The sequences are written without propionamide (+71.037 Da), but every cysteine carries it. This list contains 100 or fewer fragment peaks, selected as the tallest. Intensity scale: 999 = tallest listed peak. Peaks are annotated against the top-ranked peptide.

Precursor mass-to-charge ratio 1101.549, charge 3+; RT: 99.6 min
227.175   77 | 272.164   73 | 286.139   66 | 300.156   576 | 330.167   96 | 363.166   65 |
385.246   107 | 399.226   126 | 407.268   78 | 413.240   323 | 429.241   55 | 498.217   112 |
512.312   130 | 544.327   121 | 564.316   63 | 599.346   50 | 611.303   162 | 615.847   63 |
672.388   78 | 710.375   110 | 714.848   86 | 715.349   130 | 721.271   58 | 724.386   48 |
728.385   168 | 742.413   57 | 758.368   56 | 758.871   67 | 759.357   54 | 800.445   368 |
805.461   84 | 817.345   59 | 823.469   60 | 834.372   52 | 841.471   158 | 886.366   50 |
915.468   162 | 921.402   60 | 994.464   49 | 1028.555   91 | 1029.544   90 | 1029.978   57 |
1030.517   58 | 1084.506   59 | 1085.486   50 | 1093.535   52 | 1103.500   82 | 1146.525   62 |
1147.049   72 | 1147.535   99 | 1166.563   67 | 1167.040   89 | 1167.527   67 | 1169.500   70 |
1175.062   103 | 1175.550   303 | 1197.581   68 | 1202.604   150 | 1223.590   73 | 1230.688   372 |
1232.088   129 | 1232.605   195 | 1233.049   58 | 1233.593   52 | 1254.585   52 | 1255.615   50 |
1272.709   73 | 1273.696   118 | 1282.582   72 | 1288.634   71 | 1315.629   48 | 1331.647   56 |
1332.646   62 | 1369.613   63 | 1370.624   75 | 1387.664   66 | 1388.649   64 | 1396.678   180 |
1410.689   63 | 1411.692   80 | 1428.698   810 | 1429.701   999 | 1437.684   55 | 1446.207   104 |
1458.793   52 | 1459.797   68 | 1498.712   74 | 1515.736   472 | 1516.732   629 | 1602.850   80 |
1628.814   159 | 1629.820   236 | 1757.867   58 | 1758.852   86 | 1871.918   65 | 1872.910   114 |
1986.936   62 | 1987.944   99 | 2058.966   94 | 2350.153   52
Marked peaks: 407.268 y3, 544.327 y4, 672.388 y5, 800.445 y7, 915.468 y8, 1028.555 y9, 1202.604 y10, 1331.647 y11, 1428.698 y12, 714.848 y12^2, 1515.736 y13, 758.368 y13^2, 1628.814 y14, 1757.867 y15, 1871.918 y16, 1986.936 y17, 1146.525 y20^2, 1175.062 y21^2, 300.156 b3, 413.240 b4, 512.312 b5, 599.346 b6, 728.385 b7, 841.471 b8, 1410.689 y12-H2O, 1411.692 y12-NH3, 1498.712 y13-NH3, 1387.664 y25-NH3^2, 710.375 b7-H2O, 823.469 b8-H2O, 272.164 a3, 385.246 a4, 286.139 int(LDG), 330.167 int(SEL), 363.166 int(GSFA), 715.349 y12^2 13C, 758.871 y13^2 13C, 1332.646 y11 13C, 1429.701 y12 13C, 1516.732 y13 13C, 1629.820 y14 13C, 1872.910 y16 13C, 1987.944 y17 13C
Top candidate: ADIIVSELLGSFADNELSPECLDGAQHFLK
Conf.: 99%
Molecular formula: C146H228N36O49S
Calculated monoisotopic mass: 3301.6177 Da
Share of listed intensity explained: 61%
Backbone bonds with an ion: 22 of 29
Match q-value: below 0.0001
Precursor neutral mass: 3301.625 Da

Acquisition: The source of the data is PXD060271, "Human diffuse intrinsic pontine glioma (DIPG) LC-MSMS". The origin of the sample is Homo sapiens. The enzyme used for digestion was trypsin. Instrument = Q Exactive HF; fragmentation = HCD.